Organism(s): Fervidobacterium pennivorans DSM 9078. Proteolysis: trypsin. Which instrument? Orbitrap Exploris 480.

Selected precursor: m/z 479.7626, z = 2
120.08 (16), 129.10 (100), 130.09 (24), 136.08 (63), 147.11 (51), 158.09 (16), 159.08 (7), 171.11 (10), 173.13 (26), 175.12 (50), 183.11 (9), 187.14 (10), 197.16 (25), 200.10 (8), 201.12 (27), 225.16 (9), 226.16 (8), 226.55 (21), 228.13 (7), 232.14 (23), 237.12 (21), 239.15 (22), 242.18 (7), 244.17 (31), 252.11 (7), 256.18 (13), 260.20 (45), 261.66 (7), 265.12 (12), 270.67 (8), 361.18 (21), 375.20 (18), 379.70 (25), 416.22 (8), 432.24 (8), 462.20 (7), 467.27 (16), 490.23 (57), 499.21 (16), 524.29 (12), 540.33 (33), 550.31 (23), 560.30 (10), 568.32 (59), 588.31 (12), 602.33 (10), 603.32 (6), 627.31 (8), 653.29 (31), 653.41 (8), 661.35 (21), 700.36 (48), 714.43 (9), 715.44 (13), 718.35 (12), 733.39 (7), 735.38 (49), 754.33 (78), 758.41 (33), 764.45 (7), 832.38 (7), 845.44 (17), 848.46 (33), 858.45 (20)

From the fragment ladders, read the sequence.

Precursor record: m/z 479.7626 | charge 2+ | neutral mass 957.511 Da.

y ions in order from the C-terminus, measured from water plus a proton (19.018):
y1 147.11: +128.09 = K
y2 260.20: +113.09 = L/I
y4 432.24: +172.04 = possibly D + G
y5 560.30: +128.06 = Q
y6 661.35: +101.05 = T
y7 758.41: +97.06 = P
y8 845.44: +87.03 = S
Last y ion to MH+: 113.08 = L/I

Combined: LSPTQ[172.04 Da]LK. These steps give only the mass of each gap. Each L may be isoleucine.

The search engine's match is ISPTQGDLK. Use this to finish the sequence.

172.04 = GD (calculated 172.048)
Calculated mass 957.513 Da; observed 957.511 Da.

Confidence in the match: near certain, 99%
Fragment matches:
y1-H2O 129.10
y1-NH3 130.09
y1 147.11
a2 173.13
b2-H2O 183.11
b2 201.12
y2-H2O 242.18
y2 260.20
y7^2 379.70
y4 432.24
internal PTQGD 499.21
y5 560.30
y6 661.35
y7 758.41
y8 845.44
Probable co-eluting peptide: VRPNTITYEEGR/3 at m/z 478.92, with y1 175.12, y2 232.14, b2 256.18, y3 361.18, b4 467.27, y4 490.23, b5 568.32, y5 653.29, y6 754.33